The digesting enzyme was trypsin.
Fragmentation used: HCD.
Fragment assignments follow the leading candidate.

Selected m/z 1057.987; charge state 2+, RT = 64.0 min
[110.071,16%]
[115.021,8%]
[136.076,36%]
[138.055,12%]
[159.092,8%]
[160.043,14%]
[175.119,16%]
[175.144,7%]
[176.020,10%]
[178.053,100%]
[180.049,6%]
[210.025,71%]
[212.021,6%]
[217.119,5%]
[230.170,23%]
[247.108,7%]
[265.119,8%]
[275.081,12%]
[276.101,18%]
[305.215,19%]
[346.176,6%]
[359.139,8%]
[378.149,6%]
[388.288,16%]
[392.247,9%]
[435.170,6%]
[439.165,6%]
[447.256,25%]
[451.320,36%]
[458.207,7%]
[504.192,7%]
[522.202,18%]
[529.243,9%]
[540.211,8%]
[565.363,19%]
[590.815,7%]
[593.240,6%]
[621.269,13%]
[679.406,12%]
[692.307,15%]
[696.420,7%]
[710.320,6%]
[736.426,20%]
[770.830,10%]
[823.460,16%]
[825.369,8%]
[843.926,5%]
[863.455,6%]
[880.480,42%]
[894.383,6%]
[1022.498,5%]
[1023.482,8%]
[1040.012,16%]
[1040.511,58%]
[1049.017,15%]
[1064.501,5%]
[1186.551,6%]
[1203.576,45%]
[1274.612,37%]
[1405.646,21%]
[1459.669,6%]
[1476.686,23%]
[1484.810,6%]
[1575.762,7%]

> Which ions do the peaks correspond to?
Y immonium: 136.076
YT-H2O internal: 247.108
YT internal: 265.119
b3: 276.101
whole tag: 305.215
b4: 439.165
y1: 451.320
b5-H2O: 522.202
b5: 540.211
y2: 565.363
b6-H2O: 621.269
y3: 679.406
b7-H2O: 692.307
b7: 710.320
y4: 736.426
y5: 823.460
y6-NH3: 863.455
y6: 880.480
b9-H2O: 894.383
y7-H2O: 1022.498
y7-NH3: 1023.482
y7: 1040.511
y8-NH3: 1186.551
y8: 1203.576
y9: 1274.612
y10: 1405.646
y11-NH3: 1459.669
y11: 1476.686
y12: 1575.762

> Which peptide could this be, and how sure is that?
SGMYTVAMAYC(+57.02)GSGNNK(+304.21)
Confidence: 99%

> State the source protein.
26S proteasome non-ATPase regulatory subunit 1 (Psmd1, Q3TXS7, Mus musculus), residues 581 to 597.

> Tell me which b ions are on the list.
b3, b4, b5 and b7.